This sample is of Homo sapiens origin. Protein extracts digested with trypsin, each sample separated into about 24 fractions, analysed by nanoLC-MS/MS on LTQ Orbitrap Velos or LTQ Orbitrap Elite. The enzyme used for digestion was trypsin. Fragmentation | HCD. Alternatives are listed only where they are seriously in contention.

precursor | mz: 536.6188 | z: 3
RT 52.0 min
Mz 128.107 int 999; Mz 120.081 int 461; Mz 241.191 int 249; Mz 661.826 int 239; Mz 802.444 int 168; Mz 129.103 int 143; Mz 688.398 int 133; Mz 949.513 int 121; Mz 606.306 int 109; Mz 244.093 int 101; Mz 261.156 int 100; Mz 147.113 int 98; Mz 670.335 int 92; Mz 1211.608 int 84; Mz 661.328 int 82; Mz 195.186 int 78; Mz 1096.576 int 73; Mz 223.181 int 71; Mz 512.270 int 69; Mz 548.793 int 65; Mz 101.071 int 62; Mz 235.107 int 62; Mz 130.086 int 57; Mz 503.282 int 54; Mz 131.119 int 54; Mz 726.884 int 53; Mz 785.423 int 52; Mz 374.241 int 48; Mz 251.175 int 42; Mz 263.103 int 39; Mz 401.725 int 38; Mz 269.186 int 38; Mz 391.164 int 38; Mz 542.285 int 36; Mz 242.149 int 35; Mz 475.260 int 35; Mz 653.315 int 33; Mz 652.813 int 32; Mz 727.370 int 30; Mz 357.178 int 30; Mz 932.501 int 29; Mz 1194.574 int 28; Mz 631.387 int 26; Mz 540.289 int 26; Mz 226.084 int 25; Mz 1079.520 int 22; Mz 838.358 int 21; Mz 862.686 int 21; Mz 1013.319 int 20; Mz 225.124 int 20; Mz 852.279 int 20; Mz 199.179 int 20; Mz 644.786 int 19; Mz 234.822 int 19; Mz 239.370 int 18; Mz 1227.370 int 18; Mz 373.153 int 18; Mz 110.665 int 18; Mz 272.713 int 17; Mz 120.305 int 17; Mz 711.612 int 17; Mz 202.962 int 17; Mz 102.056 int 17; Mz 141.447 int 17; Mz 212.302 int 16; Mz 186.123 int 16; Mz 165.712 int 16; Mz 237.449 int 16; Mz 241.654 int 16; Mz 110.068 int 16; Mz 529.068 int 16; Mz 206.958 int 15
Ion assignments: 147.11 = y(1) +K, 261.16 = y(2) +N, 374.24 = y(3) +L, 503.28 = y(4) +E, 688.40 = y(6) +GK, 802.44 = y(7) +N, 401.73 = y(7)^2, 949.51 = y(8) +F, 475.26 = y(8)^2, 1096.58 = y(9) +F, 548.79 = y(9)^2, 1211.61 = y(10) +D, 606.31 = y(10)^2, 670.34 = y(11)^2 +Q, 726.88 = y(12)^2 +L, 269.19 = b(2) +[Acetyl]-LL, 512.27 = b(4) +QD, 129.10 = y(1)-H2O, 130.09 = y(1)-NH3, 785.42 = y(7)-NH3, 1194.57 = y(10)-NH3, 661.33 = y(11)-H2O^2, 661.83 = y(11)-NH3^2, 251.18 = b(2)-H2O, 128.11 = a(1), 241.19 = a(2), 186.12 = internal GK, 235.11 = internal DF-CO, 242.15 = internal LQ, 244.09 = internal QD, 263.10 = internal DF, 357.18 = internal LQD, 391.16 = internal QDF, 101.07 = immonium Q, 102.06 = immonium E, 120.08 = immonium F
Match: [Acetyl]-LLQDFFNGKELNK (confident)
PTMs: acetylation on the N-terminus
Error: -0.6 ppm
Intensity explained: 82%
Neutral mass: 1606.835 Da
Order not shown by the fragments: G8-K9